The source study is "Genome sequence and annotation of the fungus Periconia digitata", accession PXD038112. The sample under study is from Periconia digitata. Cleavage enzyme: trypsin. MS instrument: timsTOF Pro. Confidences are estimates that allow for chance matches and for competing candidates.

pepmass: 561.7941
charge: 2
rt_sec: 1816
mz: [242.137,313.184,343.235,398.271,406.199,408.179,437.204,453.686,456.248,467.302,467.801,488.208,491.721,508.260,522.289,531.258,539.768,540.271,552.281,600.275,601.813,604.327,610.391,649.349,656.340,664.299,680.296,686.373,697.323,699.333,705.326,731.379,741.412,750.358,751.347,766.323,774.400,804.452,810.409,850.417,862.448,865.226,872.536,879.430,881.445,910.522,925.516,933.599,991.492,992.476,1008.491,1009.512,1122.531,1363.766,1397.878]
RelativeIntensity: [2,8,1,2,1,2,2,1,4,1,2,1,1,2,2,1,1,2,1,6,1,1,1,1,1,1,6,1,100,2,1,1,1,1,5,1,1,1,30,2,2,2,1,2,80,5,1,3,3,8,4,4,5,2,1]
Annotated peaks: 437.204 = y3 | 600.275 = y4 | 697.323 = y5 | 810.409 = y6 | 881.445 = y7 | 1009.512 = y8 | 313.184 = b3 | 686.373 = b6 | 680.296 = y5-NH3 | 991.492 = y8-H2O | 992.476 = y8-NH3
Call: LQALPYFDR (prob. 99%)
PTMs: none; Elemental formula: C53H79N13O14; Precursor mass error: -11.8 ppm; Bonds covered: 6 of 8; From protein: NADH-quinone oxidoreductase subunit D domain-containing protein (PDIGIT_LOCUS1800, A0A9W4XQC2); Residues: 217-225; Observed mass: 1121.574 Da